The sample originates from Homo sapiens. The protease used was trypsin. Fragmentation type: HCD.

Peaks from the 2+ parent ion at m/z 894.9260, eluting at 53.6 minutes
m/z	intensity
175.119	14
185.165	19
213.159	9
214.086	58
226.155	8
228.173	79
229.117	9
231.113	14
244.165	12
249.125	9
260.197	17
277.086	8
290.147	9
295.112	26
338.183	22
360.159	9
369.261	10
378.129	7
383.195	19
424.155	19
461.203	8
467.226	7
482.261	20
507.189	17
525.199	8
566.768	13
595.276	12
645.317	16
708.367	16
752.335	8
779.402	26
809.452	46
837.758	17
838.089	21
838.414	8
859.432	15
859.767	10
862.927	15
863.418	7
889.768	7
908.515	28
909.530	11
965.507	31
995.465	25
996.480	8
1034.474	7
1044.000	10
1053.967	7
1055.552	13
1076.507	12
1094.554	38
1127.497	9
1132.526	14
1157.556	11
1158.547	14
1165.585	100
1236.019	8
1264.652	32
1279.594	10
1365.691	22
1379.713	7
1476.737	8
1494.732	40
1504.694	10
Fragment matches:
ion	m/z
y9	1165.585
y12	1494.732
y8	1094.554
y10	1264.652
y7	965.507
y6	779.402
b2	295.112
y2	338.183
y11	1365.691
b3	424.155
b4-18	507.189
y5	708.367
prec-64^2+	862.927
y1	175.119
b2-64	231.113
y4	595.276
b4-64	461.203
y12-18	1476.737
b4	525.199
y3	467.226
Peptide: FM[+15.9949]ETVAEK[+58.0055]ALQEYR
Assignment confidence: 75%
Alternatives: other (25%)
Observed mass: 1787.837 Da